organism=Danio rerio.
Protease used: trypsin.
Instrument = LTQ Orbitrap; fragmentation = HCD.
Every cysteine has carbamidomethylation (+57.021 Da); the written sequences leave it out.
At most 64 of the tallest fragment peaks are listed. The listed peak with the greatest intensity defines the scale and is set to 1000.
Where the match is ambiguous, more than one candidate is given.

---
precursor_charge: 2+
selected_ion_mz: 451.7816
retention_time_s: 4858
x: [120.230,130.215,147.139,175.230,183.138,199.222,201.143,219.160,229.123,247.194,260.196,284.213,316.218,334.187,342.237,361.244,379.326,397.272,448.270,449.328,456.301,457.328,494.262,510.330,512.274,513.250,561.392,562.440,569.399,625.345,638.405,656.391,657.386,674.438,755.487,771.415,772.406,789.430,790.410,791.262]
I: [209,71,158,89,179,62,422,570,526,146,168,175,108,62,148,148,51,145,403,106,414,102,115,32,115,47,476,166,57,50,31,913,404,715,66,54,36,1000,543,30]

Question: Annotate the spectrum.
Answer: [(229.123, "b2"), (260.196, "y2"), (361.244, "y3"), (448.270, "y4"), (625.345, "b6-H2O"), (674.438, "y6")]

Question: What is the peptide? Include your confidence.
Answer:
* IDILSTIK (confident)

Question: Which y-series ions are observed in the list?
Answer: y2, y3, y4 and y6.

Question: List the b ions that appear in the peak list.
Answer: b2.

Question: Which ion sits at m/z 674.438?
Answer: m/z 674.438 corresponds to y6, i.e. the last 6 residues (ILSTIK), charge 1+.

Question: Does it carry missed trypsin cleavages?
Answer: It has none.